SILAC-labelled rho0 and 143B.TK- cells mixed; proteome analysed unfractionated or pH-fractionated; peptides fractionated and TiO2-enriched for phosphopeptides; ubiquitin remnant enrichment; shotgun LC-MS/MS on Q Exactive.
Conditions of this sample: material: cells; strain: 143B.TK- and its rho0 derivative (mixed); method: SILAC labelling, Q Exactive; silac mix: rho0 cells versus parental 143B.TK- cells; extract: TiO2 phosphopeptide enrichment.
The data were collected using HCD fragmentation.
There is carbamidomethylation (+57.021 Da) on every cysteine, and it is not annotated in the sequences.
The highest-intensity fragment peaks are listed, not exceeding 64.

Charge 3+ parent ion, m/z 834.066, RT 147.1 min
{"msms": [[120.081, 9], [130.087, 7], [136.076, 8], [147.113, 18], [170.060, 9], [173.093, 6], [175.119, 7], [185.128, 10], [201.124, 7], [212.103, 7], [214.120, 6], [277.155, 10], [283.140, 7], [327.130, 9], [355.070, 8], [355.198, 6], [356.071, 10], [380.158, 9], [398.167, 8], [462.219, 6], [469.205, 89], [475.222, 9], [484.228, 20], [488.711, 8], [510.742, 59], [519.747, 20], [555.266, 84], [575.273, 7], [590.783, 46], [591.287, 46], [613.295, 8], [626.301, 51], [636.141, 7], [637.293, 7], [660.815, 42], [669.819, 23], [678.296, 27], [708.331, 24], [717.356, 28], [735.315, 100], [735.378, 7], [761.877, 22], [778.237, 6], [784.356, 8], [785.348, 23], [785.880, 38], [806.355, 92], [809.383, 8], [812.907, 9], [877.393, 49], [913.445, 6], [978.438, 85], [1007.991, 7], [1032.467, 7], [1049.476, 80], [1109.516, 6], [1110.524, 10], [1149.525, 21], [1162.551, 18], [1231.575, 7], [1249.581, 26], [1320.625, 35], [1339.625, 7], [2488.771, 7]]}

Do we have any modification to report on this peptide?
No, none to report.

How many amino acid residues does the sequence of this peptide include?
29 residues long.

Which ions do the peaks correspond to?
y1 +K (147.113), y4 +DAE (462.219), y6 +SE (678.296), y7 +G (735.315), y8 +A (806.355), y9 +A (877.393), y10 +T (978.438), y11 +A (1049.476), y12 +L (1162.551), y13 +S (1249.581), y14 +A (1320.625), y14++ (660.815), b3 +PGG (212.103), b4 +D (327.130), b5 +A (398.167), b6 +A (469.205), b8 +PA (637.293), b9 +A (708.331), b10 +T (809.383), b14 (1109.516), y1-NH3 (130.087), y13-H2O (1231.575), y23-NH3++ (1007.991), b5-H2O (380.158), int. AT (173.093), int. LA (185.128), int. SL (201.124), int. AAA (214.120)

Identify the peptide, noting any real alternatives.
PGGDAAPAATGTAAAASLATAAGSEDAEK
Assignment confidence: confident, 99%

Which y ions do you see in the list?
y1, y4, y6, y7, y8, y9, y10, y11, y12, y13 and y14.

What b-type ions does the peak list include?
b3, b4, b5, b6, b8, b9, b10 and b14.

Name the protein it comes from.
Y-box-binding protein 3 (YBX3, P16989), residues 56 to 84.

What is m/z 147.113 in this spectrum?
The ion y1 accounts for m/z 147.113: the last residue (K), charge 1+.